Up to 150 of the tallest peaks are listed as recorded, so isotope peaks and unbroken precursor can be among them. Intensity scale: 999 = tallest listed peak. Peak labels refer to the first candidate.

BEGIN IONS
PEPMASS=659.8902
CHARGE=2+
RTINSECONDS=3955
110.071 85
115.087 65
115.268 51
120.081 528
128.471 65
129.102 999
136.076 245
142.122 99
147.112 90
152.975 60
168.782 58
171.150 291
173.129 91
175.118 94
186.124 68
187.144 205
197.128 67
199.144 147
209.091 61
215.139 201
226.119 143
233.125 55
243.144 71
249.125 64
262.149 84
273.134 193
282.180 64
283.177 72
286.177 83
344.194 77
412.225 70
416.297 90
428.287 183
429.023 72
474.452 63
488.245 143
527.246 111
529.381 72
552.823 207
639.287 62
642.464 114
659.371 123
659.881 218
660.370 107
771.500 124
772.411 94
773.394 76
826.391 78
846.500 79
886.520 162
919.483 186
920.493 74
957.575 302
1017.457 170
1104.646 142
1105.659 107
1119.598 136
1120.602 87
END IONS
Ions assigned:
mz,ion
120.081,imm. F
129.102,y1-H2O
147.112,y1
187.144,a2
197.128,b2-H2O
215.139,b2
344.194,b3-H2O
416.297,y3
529.381,y4
552.823,y9²⁺
642.464,y5
771.500,y6
957.575,y8
1104.646,y9
1105.659,y9 13C
Likeliest peptide: LTFADELILRK (99%)
PTMs: none
Chemical formula: C61H103N15O17
Matched intensity: 42%
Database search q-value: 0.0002
From protein: Isoform 2 of Uncharacterized protein KIAA1958 homolog (Q8C4P0-2)
Organism: Mus musculus
Neutral mass: 1317.766 Da
Order not fixed by the main ion series: L1-T2, A4-D5, L9-R10

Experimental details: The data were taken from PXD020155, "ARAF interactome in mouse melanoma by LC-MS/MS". Origin (species): Mus musculus. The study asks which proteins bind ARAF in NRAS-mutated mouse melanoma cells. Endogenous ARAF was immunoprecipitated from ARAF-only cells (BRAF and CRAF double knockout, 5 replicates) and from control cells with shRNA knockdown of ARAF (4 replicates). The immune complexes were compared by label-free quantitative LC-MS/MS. Sample conditions: strain: NRAS-mutated mouse melanoma cells; material: cultured melanoma cells; medium: HAM F-12 with 10% fetal bovine serum; extract: anti-ARAF immunoprecipitation, on-bead tryptic digest. The digesting enzyme was trypsin. Acquisition: HCD on Q Exactive HF-X.